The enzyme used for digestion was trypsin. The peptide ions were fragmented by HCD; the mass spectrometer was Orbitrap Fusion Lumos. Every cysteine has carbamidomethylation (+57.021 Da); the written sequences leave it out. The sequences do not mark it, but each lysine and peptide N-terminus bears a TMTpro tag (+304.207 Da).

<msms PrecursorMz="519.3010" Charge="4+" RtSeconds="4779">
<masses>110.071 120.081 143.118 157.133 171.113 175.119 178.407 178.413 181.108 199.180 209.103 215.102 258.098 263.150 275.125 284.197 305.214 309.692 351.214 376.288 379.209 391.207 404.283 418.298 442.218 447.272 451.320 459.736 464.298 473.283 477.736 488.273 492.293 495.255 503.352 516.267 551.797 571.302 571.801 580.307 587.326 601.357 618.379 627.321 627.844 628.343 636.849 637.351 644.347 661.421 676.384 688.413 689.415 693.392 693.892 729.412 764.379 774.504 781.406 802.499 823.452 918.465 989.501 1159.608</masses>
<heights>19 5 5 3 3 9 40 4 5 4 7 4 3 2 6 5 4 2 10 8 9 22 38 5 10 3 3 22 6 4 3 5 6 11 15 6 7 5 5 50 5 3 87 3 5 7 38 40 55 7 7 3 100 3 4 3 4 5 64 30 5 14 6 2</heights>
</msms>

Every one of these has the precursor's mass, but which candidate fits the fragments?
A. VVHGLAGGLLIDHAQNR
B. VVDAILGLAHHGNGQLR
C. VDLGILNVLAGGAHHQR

Chosen: B (VVDAILGLAHHGNGQLR). b and y ions matched in the spectrum: 3 for A, 20 for B and 8 for C.

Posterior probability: 99%
Fragment annotation:
175.119 y1
473.283 y4
587.326 y5
644.347 y6
781.406 y7
391.207 y7²⁺
918.465 y8
459.736 y8²⁺
989.501 y9
495.255 y9²⁺
551.797 y10²⁺
1159.608 y11
580.307 y11²⁺
636.849 y12²⁺
693.392 y13²⁺
404.283 b1
503.352 b2
618.379 b3
689.415 b4
802.499 b5
627.321 y6-NH3
764.379 y7-NH3
376.288 a1
661.421 a4
774.504 a5
143.118 internal-LG-CO
171.113 internal-LG
181.108 internal-AH-CO
209.103 internal-AH
215.102 internal-VD
275.125 internal-HH
284.197 internal-ILG
379.209 internal-GLAH
110.071 H immonium
305.214 intact tag
637.351 y12²⁺ 13C
693.892 y13²⁺ 13C